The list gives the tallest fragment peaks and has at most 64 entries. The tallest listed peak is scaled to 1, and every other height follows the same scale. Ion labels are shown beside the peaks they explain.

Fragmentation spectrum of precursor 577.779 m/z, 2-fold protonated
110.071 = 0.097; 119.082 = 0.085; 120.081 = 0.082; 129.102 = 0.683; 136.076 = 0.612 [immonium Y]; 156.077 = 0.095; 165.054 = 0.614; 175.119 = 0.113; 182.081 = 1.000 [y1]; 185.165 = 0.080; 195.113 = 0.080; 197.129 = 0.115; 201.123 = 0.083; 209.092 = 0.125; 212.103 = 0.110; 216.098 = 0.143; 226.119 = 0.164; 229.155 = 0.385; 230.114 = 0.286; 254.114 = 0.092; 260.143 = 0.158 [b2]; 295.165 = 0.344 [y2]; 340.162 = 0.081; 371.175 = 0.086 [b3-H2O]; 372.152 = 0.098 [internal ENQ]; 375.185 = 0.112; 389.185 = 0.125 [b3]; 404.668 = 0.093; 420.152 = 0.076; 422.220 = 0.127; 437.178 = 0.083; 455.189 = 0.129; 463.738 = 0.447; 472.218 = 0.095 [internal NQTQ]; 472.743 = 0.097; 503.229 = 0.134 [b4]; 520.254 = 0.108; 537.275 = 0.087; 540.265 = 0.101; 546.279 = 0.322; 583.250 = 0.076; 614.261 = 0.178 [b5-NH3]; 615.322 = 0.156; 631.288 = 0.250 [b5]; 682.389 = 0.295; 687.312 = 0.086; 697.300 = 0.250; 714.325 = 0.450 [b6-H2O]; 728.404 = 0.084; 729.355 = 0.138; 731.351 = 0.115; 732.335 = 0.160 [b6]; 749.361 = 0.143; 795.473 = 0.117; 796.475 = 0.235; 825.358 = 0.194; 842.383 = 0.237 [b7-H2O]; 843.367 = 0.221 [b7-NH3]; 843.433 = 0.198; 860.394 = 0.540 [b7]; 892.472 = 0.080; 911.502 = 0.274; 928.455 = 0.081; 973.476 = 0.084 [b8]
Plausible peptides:
1. MKENQTQIY - very strong
Mods: none | Formula: C49H79N13O17S | Calculated monoisotopic mass: 1153.5438 Da | Protein: Heat shock protein 90 (hsp-90, Q18688) | Species: Caenorhabditis elegans | Measured neutral mass: 1153.543 Da | Stretches of unproven order: M1-K2

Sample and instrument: Organism(s): Caenorhabditis elegans. Proteins were cut into peptides with chymotrypsin.